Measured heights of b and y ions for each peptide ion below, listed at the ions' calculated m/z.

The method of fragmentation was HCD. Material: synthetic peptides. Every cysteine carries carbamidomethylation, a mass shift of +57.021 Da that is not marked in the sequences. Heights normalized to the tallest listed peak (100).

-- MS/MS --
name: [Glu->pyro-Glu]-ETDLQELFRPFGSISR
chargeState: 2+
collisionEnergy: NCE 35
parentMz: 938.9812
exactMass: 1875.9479
质荷比  相对强度 %  归属
175.119  44  y1
213.087  5  b2
262.151  10  y2
328.114  10  b3
375.235  5  y3
441.198  36  b4
460.259  3  y8++
462.267  5  y4
519.289  10  y5
533.793  4  y9++
569.257  18  b5
590.335  32  y10++
654.857  5  y11++
666.357  4  y6
698.299  32  b6
718.886  5  y12++
763.410  74  y7
775.428  100  y13++
811.383  5  b7
832.941  3  y14++
919.511  2  y8
1066.579  1  y9
1114.553  16  b9
1358.674  2  b11
1415.695  1  b12
1502.727  4  b13
1615.812  3  b14
1702.844  4  b15

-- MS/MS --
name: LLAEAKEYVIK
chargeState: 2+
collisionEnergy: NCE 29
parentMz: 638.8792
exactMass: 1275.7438
质荷比  相对强度 %  归属
147.113  80  y1
227.175  64  b2
260.197  26  y2
298.213  17  b3
425.755  14  y7++
427.255  10  b4
490.277  6  y8++
498.292  4  b5
522.329  15  y4
525.795  93  y9++
582.337  71  y10++
651.371  14  y5
755.430  6  b7
779.466  16  y6
850.503  44  y7
918.493  14  b8
979.546  38  y8
1017.562  32  b9
1050.583  100  y9

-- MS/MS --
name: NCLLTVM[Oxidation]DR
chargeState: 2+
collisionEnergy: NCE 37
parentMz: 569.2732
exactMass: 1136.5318
质荷比  相对强度 %  归属
175.119  54  y1
275.081  100  b2
290.146  10  y2
388.165  42  b3
437.181  13  y3
536.250  23  y4
637.297  61  y5
750.381  54  y6
863.466  25  y7

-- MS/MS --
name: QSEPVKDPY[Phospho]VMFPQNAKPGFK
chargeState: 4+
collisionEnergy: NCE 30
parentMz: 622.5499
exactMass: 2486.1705
质荷比  相对强度 %  归属
147.113  5  y1
216.098  7  b2
294.181  2  y2
324.197  1  y6++
345.140  4  b3
351.203  1  y3
381.219  3  y7++
445.248  2  y8++
448.255  30  y4
493.775  100  y9++
541.262  3  b5
562.737  3  b9++
567.309  34  y10++
568.605  58  y14+++
576.350  9  y5
606.948  6  y15+++
612.271  3  b10++
632.829  13  y11++
647.388  10  y6
649.646  5  y16+++
677.791  3  b11++
682.363  9  y12++
682.669  2  y17+++
715.020  12  y18+++
761.430  27  y7
784.384  4  b7
803.878  2  y13++
852.404  14  y14++
889.489  8  y8
909.918  4  y15++
973.965  2  y16++
986.542  35  y9
1133.610  4  y10

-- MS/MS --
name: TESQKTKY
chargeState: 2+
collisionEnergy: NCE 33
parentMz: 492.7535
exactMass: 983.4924
质荷比  相对强度 %  归属
182.081  34  y1
231.098  67  b2
310.176  19  y2
318.130  5  b3
377.708  17  y6++
402.217  7  b7++
411.224  24  y3
442.230  9  y7++
539.319  21  y4
667.377  7  y5
675.331  12  b6
754.409  100  y6
883.452  8  y7

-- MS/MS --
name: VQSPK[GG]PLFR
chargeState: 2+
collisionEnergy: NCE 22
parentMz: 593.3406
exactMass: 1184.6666
质荷比  相对强度 %  归属
175.119  4  y1
228.134  64  b2
315.166  26  b3
322.187  2  y2
387.735  1  y5++
436.261  54  y6++
479.777  77  y7++
532.324  17  y4
543.806  9  y8++
654.357  9  b5
774.462  2  y5
871.515  47  y6
958.547  100  y7
1011.562  3  b8

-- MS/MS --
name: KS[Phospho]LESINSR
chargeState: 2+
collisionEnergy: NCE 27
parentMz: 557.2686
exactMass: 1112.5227
质荷比  相对强度 %  归属
175.119  15  y1
262.151  12  y2
296.101  27  b2
376.194  34  y3
489.278  22  y4
538.227  10  b4
576.310  90  y5
705.353  61  y6
738.343  5  b6
818.437  100  y7
852.386  5  b7
985.435  54  y8

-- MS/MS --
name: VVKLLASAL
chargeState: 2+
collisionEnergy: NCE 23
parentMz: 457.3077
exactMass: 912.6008
质荷比  相对强度 %  归属
132.102  84  y1
199.144  40  b2
203.139  49  y2
290.171  14  y3
312.726  1  b6++
327.239  3  b3
356.242  9  b7++
361.208  20  y4
391.760  17  b8++
440.323  9  b4
474.292  4  y5
553.407  25  b5
587.376  5  y6
624.444  24  b6
711.476  38  b7
715.471  100  y7
782.513  59  b8
814.540  19  y8

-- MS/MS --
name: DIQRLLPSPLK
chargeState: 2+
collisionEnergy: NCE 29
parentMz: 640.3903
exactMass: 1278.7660
质荷比  相对强度 %  归属
147.113  81  y1
229.118  10  b2
260.197  13  y2
313.685  2  b5++
357.177  3  b3
357.250  77  y3
370.227  8  b6++
418.753  4  b7++
444.282  12  y4
462.269  9  b8++
510.795  13  b9++
513.278  9  b4
526.335  8  y9++
541.334  84  y5
567.338  3  b10++
582.877  57  y10++
626.362  20  b5
654.419  11  y6
739.446  100  b6
767.503  6  y7
836.499  6  b7
923.531  89  b8
1051.662  5  y9
1133.668  49  b10

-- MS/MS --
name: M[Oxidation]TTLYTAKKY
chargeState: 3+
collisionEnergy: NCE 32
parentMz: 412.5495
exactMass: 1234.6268
质荷比  相对强度 %  归属
182.081  38  y1
249.090  25  b2
255.158  6  y4++
305.682  18  y5++
310.176  80  y2
350.138  8  b3
387.213  59  y6++
438.271  43  y3
443.755  39  y7++
463.222  2  b4
494.279  27  y8++
509.308  45  y4
527.784  2  b9++
610.356  100  y5
773.419  77  y6
886.503  11  y7

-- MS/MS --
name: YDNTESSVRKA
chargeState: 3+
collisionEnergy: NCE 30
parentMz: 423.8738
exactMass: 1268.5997
质荷比  相对强度 %  归属
218.150  7  y2
237.163  1  y4++
279.098  20  b2
280.679  4  y5++
324.195  15  y6++
374.251  12  y3
388.717  10  y7++
393.140  4  b3
439.241  28  y8++
473.319  16  y4
494.188  3  b4
496.262  30  y9++
553.775  64  y10++
560.352  33  y5
647.383  100  y6
776.426  50  y7
877.474  21  y8

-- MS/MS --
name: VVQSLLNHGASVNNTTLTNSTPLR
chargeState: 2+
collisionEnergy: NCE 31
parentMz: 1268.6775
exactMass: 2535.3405
质荷比  相对强度 %  归属
175.119  57  y1
199.144  29  b2
327.203  43  b3
385.256  86  y3
414.235  57  b4
486.303  29  y4
527.319  43  b5
573.336  29  y5
640.403  43  b6
687.378  43  y6
754.446  29  b7
788.426  57  y7
891.505  71  b8
891.958  43  y17++
901.510  29  y8
948.526  43  b9
948.980  14  y18++
1002.558  43  y9
1019.563  43  b10
1103.605  29  y10
1106.595  71  b11
1205.664  14  b12
1217.648  29  y11
1331.691  57  y12
1430.760  14  y13
1517.792  43  y14
1588.829  29  y15
1645.850  100  y16
1782.909  29  y17

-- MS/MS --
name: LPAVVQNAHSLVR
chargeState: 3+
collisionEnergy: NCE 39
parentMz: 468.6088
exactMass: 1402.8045
质荷比  相对强度 %  归属
175.119  71  y1
211.144  21  b2
274.187  10  y2
282.181  9  b3
306.185  18  y5++
341.703  3  y6++
381.250  3  b4
387.271  18  y3
398.725  10  y7++
462.754  15  y8++
474.303  91  y4
512.288  36  y9++
561.823  5  y10++
597.341  11  y11++
611.362  77  y5
682.399  49  y6
796.442  100  y7
924.501  79  y8
1023.569  45  y9
1122.638  5  y10
1193.675  5  y11